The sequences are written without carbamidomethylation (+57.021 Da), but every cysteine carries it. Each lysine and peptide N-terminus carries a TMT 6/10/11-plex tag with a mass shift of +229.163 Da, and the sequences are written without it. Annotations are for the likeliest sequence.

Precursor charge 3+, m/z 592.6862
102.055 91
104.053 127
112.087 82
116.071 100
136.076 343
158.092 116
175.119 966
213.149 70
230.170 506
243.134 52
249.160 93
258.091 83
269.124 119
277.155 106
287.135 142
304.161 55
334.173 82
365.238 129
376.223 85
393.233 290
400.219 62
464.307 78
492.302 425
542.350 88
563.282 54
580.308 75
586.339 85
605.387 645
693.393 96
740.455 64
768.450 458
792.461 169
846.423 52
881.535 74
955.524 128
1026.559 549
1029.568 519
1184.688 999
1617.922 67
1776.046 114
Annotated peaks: [(175.119, "y1 +R"), (586.339, "b3 +QLD"), (846.423, "b5 +ME"), (158.092, "y1-NH3"), (792.461, "b10-H2O++"), (1776.046, "precursor"), (102.055, "immonium E"), (104.053, "immonium M"), (112.087, "immonium R-NH3"), (230.170, "intact tag")]
Putative peptide: QLDMELVSVKR
Confidence: 65%
Close rivals: none

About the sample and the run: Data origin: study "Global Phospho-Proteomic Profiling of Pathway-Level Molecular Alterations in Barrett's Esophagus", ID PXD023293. Derived from Homo sapiens. Conditions of this sample: material: esophageal biopsy; multiplexed: Barrett's esophagus, paired adjacent normal and non-Barrett's control biopsies. The peptides result from digestion with trypsin. Instrument: Q Exactive HF-X. Fragment peaks have been charge-reduced to 1+ wherever their charge could be determined.